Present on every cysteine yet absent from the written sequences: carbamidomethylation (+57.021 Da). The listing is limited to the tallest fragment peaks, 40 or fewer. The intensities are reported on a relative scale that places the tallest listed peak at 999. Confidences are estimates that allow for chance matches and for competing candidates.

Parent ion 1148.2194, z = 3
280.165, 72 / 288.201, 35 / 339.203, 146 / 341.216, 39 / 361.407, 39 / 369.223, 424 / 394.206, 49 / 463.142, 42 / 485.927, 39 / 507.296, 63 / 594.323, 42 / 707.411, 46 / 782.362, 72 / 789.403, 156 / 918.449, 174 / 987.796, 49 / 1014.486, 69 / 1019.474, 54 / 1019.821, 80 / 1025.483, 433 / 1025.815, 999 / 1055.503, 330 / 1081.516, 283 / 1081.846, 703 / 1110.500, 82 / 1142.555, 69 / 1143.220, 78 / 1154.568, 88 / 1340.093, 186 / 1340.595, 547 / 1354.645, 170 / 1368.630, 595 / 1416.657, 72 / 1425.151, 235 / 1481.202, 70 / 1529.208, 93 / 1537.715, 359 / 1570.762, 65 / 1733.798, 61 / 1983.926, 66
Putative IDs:
- LSPAPQLGPSSDAHTSYYSESLVHESWFPPR - fairly confident
Modifications: none
Elemental formula: C156H224N40O49
Calculated mass: 3441.6266 Da
Error: +2.8 ppm
Protein's organism: Homo sapiens
Measured neutral mass: 3441.636 Da
Residues the ladder does not order: L1-Q6, P9-T15, S16-Y17, S19-L22, S26-F28, P29-R31
Peak labels:
280.165, 72 = b3-H2O+ / 288.201, 35 = none / 339.203, 146 = int(PQL) / 341.216, 39 = none / 361.407, 39 = none / 369.223, 424 = y3+ / 394.206, 49 = int(PAPQ) / 463.142, 42 = none / 485.927, 39 = none / 507.296, 63 = none / 594.323, 42 = b6+ / 707.411, 46 = b7+ / 782.362, 72 = none / 789.403, 156 = y6+ / 918.449, 174 = y7+ / 987.796, 49 = none / 1014.486, 69 = none / 1019.474, 54 = none / 1019.821, 80 = none / 1025.483, 433 = none / 1025.815, 999 = none / 1055.503, 330 = y8+ / 1081.516, 283 = none / 1081.846, 703 = none / 1110.500, 82 = none / 1142.555, 69 = precursor-NH3+++ / 1143.220, 78 = none / 1154.568, 88 = y9+ / 1340.093, 186 = y23++ / 1340.595, 547 = y23++ isotope / 1354.645, 170 = none / 1368.630, 595 = y24++ / 1416.657, 72 = y25-NH3++ / 1425.151, 235 = y25++ / 1481.202, 70 = none / 1529.208, 93 = b28-NH3++ / 1537.715, 359 = b28++ / 1570.762, 65 = y13+ / 1733.798, 61 = y14+ / 1983.926, 66 = y16+

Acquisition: The sample was obtained from Homo sapiens. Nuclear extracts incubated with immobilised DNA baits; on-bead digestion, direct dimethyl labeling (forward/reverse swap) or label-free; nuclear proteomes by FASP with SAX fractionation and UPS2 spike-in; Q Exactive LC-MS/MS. Sample details: material: peripheral blood mononuclear cell nuclear extract; treatment: none (nuclear proteome); extract: nuclear extract, FASP digest; method: label-free, SAX fractionation; fraction: SAX pH 4. Proteins were subjected to digestion with trypsin. Precursors were fragmented using HCD.